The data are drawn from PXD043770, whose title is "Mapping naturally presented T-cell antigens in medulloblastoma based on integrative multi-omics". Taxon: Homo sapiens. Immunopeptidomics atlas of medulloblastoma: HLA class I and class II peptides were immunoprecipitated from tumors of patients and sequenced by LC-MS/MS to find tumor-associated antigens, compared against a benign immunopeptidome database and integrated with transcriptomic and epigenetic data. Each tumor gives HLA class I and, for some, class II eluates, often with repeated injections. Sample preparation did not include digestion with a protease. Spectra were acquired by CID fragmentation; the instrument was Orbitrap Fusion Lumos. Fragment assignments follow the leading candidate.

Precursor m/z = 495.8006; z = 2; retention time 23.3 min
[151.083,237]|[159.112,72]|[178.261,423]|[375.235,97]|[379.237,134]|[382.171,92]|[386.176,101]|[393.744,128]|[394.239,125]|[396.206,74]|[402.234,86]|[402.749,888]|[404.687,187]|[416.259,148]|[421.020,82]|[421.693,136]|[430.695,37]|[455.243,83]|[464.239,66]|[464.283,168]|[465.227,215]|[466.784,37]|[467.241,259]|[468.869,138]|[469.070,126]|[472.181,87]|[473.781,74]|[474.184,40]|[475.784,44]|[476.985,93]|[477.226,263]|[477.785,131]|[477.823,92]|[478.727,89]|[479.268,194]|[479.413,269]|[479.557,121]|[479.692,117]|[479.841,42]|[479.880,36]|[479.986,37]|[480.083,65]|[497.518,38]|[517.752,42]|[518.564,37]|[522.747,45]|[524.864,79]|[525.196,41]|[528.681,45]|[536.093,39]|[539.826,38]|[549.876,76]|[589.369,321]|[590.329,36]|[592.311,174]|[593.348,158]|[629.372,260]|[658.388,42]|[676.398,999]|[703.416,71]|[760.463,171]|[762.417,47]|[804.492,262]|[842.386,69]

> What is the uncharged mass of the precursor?
The value is 989.587 Da, the product of (m/z − 1.00728) and 2.

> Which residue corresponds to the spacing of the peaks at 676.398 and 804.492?
Measured gap 128.094 versus residue mass 128.095: a match to lysine (K).

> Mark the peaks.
{"y6+": 676.398, "y7++": 402.749, "y5+": 589.369, "y7+": 804.492, "y7-H2O++": 393.744, "y7-NH3++": 394.239, "y3+": 375.235, "b4+": 402.234, "a2+": 159.112, "y6-H2O+": 658.388}

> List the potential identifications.
SVKSTIISR, probability 0.99

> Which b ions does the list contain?
b4.

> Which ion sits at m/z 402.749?
That peak, m/z 402.749, is y7++: the last 7 residues (KSTIISR), charge 2+.